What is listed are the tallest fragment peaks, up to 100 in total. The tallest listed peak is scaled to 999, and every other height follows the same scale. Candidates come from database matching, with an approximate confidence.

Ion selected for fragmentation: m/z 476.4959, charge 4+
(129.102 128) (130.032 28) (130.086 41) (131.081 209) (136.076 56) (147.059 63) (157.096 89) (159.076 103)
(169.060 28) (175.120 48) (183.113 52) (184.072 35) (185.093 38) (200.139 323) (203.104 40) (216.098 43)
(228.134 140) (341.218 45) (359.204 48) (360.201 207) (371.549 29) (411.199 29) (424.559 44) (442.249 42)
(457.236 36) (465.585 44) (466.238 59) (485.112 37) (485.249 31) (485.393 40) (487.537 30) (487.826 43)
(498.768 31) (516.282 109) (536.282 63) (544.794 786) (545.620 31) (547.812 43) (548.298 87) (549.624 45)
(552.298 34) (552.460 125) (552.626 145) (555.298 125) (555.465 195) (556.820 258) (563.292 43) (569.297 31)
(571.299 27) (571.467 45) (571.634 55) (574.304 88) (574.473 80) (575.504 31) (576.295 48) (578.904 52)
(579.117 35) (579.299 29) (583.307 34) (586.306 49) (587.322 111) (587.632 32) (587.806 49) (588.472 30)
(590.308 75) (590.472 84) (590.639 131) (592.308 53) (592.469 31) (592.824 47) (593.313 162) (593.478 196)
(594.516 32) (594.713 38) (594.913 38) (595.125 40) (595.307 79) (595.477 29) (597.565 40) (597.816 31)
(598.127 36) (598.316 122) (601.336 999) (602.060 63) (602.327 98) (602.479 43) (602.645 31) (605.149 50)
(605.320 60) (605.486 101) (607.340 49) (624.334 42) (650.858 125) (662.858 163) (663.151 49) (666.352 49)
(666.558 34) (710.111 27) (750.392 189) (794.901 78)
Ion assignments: {"y(9)²⁺": 556.820, "y(9)³⁺": 371.549, "y(10)²⁺ +T": 607.340, "y(11)²⁺ +S": 650.858, "y(14)²⁺ +GGC(pam)": 794.901, "y(15)³⁺ +V": 563.292, "b(2) +TG": 159.076, "b(3) +G": 216.098, "y(1)-H2O": 129.102, "y(1)-NH3": 130.086, "y(9)-NH3²⁺": 548.298, "b(6)-H2O": 411.199, "a(2)": 131.081}
What it could be:
1. TGGVGGC(pam)STPGRVWKNQK, probability 0.40
2. none of these, probability 0.60
Measured neutral mass: 1901.954 Da

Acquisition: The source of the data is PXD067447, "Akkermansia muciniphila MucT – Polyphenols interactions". The sample was prepared from Akkermansia muciniphila ATCC BAA-835. Conditions of this sample: strain: MucT (ATCC BAA-835); material: cells; medium: basal medium; treatment: vehicle control; time: 12 h. The proteins had been digested by trypsin. The instrument in this experiment was Orbitrap Exploris 480; ions were fragmented by HCD.